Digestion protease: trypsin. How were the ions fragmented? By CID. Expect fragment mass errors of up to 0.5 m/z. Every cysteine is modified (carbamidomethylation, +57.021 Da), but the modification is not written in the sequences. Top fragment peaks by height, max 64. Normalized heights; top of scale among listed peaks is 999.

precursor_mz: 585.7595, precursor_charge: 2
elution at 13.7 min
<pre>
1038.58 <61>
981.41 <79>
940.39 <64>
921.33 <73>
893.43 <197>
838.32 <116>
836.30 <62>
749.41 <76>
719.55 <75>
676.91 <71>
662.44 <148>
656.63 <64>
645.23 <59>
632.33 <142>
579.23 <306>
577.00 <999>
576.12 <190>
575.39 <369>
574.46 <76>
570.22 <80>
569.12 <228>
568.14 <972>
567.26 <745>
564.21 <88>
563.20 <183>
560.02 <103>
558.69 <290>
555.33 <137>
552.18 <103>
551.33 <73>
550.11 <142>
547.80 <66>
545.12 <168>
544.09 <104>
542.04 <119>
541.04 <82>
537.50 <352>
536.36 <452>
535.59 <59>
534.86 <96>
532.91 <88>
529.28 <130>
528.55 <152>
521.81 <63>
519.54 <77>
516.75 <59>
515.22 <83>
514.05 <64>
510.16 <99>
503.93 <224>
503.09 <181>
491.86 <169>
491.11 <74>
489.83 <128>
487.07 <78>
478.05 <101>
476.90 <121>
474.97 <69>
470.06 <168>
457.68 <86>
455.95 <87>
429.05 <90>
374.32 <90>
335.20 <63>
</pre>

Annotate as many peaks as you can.
y_7 (575.39), y_8 (662.44), y_11 (893.43), b_4 (335.20), b_11 (838.32), y_8-17 (645.23), y_12-18 (1038.58), b_12-18 (921.33), p-18^2 (577.00)

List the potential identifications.
GGYGSSSGGGATGR (confidence 0.99)

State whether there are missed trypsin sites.
The peptide contains none.

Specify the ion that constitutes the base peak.
Ion p-18^2 is the peak at m/z 577.00: the whole peptide after loss of water.

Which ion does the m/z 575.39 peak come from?
For m/z 575.39, the assignment is y_7: the last 7 residues (GGGATGR), charge 1+.

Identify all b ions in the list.
b4 and b11.